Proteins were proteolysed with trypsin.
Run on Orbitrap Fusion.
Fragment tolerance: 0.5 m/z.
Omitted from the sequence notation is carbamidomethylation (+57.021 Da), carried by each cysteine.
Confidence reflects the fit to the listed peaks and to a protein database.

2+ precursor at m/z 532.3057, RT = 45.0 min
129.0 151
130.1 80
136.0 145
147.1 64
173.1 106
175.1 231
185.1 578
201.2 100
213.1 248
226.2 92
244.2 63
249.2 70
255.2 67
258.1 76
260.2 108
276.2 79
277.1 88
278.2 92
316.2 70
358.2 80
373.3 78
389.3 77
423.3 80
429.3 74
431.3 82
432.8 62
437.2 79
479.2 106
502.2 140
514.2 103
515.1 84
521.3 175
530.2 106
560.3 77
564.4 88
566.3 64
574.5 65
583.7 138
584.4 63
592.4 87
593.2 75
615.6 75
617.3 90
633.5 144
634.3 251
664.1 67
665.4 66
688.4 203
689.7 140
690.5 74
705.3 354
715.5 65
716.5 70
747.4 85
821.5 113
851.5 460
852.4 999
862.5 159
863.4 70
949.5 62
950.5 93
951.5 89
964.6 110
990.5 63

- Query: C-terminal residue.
  K = lysine.

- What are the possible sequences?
  VLYADEILK (99%)

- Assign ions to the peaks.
  * 129.0 = y1-H2O
* 136.0 = Imm-Y
* 147.1 = y1
* 185.1 = a2
* 213.1 = b2
* 260.2 = y2
* 358.2 = b3-H2O
* 373.3 = y3
* 429.3 = b4-H2O
* 502.2 = y4
* 617.3 = y5
* 688.4 = y6
* 851.5 = y7
* 964.6 = y8

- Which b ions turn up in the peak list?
  b2.

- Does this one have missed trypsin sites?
  No, none.